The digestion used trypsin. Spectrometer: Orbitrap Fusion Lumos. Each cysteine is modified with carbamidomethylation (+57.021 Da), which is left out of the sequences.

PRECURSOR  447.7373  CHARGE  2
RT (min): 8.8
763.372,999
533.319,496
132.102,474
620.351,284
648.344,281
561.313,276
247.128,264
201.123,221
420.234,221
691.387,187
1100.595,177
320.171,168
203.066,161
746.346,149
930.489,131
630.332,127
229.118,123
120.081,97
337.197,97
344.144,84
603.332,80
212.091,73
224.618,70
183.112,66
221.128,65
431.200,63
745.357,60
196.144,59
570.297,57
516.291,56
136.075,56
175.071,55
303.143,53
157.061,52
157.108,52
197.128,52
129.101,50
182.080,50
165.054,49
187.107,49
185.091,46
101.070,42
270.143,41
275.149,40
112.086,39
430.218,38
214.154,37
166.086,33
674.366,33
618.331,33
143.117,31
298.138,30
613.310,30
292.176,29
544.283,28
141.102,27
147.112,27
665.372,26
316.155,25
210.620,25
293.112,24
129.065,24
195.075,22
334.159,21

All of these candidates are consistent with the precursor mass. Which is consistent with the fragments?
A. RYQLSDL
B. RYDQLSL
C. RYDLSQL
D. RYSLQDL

The answer is RYQLSDL, option A.

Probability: 95%
Ions assigned: {"y1": 132.102, "y2": 247.128, "y3": 334.159, "b2": 320.171, "b4": 561.313, "b5": 648.344, "b6": 763.372, "y2-H2O": 229.118, "b2-NH3": 303.143, "b3-H2O": 430.218, "b3-NH3": 431.200, "b4-NH3": 544.283, "b5-H2O": 630.332, "b6-H2O": 745.357, "b6-NH3": 746.346, "a2": 292.176, "a3": 420.234, "a4": 533.319, "a5": 620.351, "internal SD-CO": 175.071, "internal LS-H2O": 183.112, "internal LS": 201.123, "internal SD": 203.066, "immonium Q": 101.070, "immonium R-NH3": 112.086, "immonium Y": 136.075}